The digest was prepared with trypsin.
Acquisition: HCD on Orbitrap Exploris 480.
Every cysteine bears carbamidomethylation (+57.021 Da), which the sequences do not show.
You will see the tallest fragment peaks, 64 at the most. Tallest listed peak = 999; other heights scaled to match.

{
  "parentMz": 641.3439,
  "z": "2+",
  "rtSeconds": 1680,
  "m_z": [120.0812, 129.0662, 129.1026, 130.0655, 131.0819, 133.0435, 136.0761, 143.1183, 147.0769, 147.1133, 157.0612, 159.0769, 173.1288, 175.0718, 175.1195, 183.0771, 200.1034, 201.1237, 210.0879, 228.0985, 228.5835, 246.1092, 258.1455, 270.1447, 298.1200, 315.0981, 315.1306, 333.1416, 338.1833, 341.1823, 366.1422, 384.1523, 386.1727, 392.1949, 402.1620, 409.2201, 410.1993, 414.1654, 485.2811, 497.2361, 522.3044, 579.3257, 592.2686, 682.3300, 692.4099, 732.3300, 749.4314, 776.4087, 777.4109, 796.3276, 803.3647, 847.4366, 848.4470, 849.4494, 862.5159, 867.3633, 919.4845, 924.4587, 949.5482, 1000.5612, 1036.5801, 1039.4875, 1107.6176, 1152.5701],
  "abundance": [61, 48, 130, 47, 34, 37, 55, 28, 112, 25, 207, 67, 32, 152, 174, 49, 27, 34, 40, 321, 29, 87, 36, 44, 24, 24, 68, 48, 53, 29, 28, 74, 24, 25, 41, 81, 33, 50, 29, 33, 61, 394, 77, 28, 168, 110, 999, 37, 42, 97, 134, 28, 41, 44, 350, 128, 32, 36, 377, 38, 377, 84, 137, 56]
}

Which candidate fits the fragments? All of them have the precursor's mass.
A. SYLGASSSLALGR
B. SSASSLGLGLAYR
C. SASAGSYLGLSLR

SSASSLGLGLAYR, candidate B.

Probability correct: 99%
Peaks accounted for:
* 131.0819 = int(SA-CO)
* 136.0761 = Y immonium
* 147.0769 = a2
* 157.0612 = b2-H2O
* 159.0769 = int(SA)
* 173.1288 = int(SL-CO)
* 175.0718 = b2
* 175.1195 = y1
* 201.1237 = int(SL)
* 228.0985 = b3-H2O
* 246.1092 = b3
* 258.1455 = int(SLG)
* 315.1306 = b4-H2O
* 333.1416 = b4
* 338.1833 = y2
* 392.1949 = y3-NH3
* 402.1620 = b5-H2O
* 409.2201 = y3
* 522.3044 = y4
* 579.3257 = y5
* 692.4099 = y6
* 749.4314 = y7
* 862.5159 = y8
* 949.5482 = y9
* 1036.5801 = y10
* 1107.6176 = y11